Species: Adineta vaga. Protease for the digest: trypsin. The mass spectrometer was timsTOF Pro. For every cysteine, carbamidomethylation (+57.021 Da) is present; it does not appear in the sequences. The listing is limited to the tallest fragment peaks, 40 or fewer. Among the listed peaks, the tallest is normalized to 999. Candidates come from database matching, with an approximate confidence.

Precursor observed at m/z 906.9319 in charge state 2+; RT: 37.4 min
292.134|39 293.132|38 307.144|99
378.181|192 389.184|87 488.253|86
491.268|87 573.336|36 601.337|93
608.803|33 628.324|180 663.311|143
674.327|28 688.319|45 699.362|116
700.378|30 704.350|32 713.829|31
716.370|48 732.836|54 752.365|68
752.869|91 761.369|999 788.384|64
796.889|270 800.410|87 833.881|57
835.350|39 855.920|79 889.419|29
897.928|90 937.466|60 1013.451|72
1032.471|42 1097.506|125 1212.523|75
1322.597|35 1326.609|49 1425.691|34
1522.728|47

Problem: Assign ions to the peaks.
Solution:
307.14	y2 +CK
378.18	y3 +A
491.27	y4 +I
628.32	y5 +H
699.36	y6 +A
800.41	y7 +T
937.47	y8 +H
1097.51	y9 +C
1212.52	y10 +D
663.31	y11++ +L
761.37	y13++ +PV
796.89	y14++ +A
292.13	b3 +GYA
389.18	b4 +P
488.25	b5 +V
601.34	b6 +L
716.37	b7 +D
1013.45	b9 +CH
1322.60	b12 +TAH
833.88	b15++ +IAC
752.37	y13-H2O++
788.38	y14-NH3++
897.93	prec-H2O++
752.87	y13-H2O++ iso1

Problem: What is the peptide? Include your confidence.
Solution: {"GYAPVLDCHTAHIACK": "99%"}

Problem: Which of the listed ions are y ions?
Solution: y2, y3, y4, y5, y6, y7, y8, y9, y10, y11, y13 and y14.